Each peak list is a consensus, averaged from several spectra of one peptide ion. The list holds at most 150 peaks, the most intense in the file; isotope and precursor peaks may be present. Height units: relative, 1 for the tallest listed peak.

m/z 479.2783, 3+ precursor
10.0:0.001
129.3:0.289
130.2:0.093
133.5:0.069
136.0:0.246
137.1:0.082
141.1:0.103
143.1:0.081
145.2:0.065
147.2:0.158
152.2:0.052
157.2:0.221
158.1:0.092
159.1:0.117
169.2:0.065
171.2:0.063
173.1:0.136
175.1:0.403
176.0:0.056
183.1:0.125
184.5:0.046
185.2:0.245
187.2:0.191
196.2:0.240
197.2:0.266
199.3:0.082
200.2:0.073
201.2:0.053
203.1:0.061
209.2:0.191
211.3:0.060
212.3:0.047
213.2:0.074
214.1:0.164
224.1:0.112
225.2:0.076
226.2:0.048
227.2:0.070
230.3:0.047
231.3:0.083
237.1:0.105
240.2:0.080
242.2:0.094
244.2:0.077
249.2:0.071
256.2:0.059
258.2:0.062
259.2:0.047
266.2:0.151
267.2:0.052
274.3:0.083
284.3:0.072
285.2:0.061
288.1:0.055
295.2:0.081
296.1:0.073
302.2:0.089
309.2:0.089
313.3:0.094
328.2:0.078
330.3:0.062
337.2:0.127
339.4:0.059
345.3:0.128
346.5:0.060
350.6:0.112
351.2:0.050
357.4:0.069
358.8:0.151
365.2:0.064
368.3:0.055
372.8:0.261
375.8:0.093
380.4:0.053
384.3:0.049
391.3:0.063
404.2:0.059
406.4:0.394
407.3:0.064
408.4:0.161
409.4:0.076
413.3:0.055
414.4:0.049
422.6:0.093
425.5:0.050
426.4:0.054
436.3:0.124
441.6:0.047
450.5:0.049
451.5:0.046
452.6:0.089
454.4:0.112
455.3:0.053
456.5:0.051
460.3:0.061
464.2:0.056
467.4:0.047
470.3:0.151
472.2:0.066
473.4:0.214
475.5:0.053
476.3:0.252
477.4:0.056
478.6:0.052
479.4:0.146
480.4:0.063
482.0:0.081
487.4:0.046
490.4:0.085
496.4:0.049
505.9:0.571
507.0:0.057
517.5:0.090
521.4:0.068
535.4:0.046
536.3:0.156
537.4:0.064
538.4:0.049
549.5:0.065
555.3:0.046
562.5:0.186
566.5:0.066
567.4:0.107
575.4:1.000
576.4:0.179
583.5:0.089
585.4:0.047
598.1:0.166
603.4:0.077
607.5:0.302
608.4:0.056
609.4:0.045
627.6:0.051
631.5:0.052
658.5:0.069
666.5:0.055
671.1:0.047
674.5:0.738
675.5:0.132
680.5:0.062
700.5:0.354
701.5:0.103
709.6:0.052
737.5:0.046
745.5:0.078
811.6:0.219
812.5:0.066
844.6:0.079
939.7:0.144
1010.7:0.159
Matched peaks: 175.1 y1, 242.2 b2, 274.3 y2, 295.2 y8+++ or b3-H2O, 313.3 b3 or b7++, 345.3 y3, 372.8 b8-H2O++, 406.4 y7++, 408.4 b4-H2O, 426.4 b4, 470.3 y9++, 473.4 prec-H2O+++, 476.3 y4, 477.4 y4 isotope, 505.9 y10++, 562.5 y11++, 575.4 y5, 576.4 y5 isotope, 598.1 y12++, 607.5 b7-H2O, 608.4 b7-H2O isotope, 674.5 y6, 675.5 y6 isotope, 811.6 y7, 812.5 y7 isotope, 939.7 y9, 1010.7 y10
Match: QLALAGAHVVMAVR, very strong, 99%
PTMs: none
Theoretical neutral mass: 1434.8129 Da
Bonds covered: 11 of 13

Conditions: Sample origin: Zea mays. Fragmentation method: HCD. MS2 resolution: low (0.5 m/z tolerance).